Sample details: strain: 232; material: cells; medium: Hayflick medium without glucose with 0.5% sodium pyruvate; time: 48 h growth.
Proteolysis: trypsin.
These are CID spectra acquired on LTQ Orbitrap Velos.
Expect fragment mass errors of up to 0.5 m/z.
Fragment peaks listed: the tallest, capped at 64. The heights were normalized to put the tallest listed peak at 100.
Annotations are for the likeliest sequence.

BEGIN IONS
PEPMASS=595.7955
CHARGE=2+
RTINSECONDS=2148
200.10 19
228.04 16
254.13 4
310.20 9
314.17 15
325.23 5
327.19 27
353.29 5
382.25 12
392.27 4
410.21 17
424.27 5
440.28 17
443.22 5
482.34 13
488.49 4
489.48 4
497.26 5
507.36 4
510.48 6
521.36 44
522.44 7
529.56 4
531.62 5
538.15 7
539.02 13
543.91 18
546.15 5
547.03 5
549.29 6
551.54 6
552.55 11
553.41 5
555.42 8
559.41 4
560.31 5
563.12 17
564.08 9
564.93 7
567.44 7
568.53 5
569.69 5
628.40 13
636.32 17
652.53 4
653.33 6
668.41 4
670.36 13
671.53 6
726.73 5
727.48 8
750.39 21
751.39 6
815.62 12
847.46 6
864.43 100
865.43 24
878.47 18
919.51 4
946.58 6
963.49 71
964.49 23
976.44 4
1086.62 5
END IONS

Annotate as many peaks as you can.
{"y4": 521.36, "y5 +D": 636.32, "y6 +N": 750.39, "y7 +N": 864.43, "y8 +V": 963.49, "y8^2": 482.34, "y9^2 +L": 539.02, "b2 +NL": 228.04, "b3 +V": 327.19, "b5 +NN": 555.42, "b6 +D": 670.36, "y7-NH3": 847.46, "b6-NH3": 653.33, "a2": 200.10, "y2 or b3-NH3": 310.20, "y4 isotope": 522.44, "b6 isotope": 671.53, "y6 isotope": 751.39, "y7 isotope": 865.43, "y8 isotope": 964.49}

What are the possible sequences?
NLVNNDPNYK
Reliability: 99%

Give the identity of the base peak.
The ion y7 gives the peak at m/z 864.43; it corresponds to the last 7 residues (NNDPNYK), charge 1+.

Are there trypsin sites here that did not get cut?
No missed sites.

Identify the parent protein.
Uncharacterized protein (mhp493, Q600G2, Mesomycoplasma hyopneumoniae), residues 1307 to 1316.